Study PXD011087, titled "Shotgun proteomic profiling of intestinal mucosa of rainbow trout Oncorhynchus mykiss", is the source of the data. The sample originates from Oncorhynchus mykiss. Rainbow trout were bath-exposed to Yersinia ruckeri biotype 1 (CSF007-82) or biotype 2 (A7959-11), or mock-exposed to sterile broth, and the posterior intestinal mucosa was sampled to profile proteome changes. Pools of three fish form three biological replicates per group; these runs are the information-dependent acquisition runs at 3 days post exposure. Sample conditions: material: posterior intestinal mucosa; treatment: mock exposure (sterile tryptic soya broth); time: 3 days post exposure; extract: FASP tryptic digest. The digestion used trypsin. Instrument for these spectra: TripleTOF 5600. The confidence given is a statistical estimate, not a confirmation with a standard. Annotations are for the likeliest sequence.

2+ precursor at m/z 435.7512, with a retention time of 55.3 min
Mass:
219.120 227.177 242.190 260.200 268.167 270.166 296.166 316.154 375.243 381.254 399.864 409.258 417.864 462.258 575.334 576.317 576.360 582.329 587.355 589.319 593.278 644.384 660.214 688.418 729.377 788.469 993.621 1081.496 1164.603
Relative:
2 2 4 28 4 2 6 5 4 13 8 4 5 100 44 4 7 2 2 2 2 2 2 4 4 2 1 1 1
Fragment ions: y(2) +IK 260.200 | y(4) +SD 462.258 | y(5) +I 575.334 | y(6) +L 688.418 | b(3) +(-17.03)-QAL 296.166 | a(3) 268.167 | internal-LI 227.177 | internal-ISD 316.154
Proposed peptide: (-17.03)-QALISDIK
Confidence: strong
Competing matches: none
Precursor error: +2.3 ppm | Residues whose order the peaks leave open: Q1-A2, S5-D6, I7-K8